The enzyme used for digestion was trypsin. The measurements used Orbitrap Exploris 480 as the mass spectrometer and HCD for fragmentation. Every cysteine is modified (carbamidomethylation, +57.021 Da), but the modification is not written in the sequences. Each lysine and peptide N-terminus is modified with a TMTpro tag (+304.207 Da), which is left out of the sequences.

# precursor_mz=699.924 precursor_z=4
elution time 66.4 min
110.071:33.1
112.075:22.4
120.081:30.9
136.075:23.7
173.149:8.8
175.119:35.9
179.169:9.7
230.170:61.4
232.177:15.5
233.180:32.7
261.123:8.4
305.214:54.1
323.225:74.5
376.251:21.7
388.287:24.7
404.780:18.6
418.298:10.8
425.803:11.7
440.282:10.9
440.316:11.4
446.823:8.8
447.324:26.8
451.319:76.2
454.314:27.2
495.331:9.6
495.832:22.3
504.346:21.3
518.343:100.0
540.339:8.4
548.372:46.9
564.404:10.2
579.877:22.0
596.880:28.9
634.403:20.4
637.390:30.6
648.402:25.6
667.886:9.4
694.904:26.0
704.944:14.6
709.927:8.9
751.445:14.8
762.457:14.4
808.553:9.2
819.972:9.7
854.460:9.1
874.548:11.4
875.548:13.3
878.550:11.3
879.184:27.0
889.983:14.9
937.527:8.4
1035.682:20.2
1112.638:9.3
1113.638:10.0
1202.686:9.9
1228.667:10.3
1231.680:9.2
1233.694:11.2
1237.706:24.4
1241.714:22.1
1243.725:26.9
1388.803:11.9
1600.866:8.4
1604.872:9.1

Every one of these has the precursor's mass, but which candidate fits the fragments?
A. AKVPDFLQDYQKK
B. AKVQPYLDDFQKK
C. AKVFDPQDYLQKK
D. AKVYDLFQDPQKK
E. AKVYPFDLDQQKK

Chosen: B (AKVQPYLDDFQKK).

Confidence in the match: firm
Marked peaks: 451.319: y1+, 579.877: y4++, 637.390: y5++, 1388.803: y6+, 694.904: y6++, 751.445: y7++, 376.251: b1+, 808.553: b2+, 404.780: b2++, 454.314: b3++, 1035.682: b4+, 518.343: b4++, 648.402: b6++, 704.944: b7++, 762.457: b8++, 819.972: b9++, 120.081: immonium F, 136.075: immonium Y, 305.214: tag ion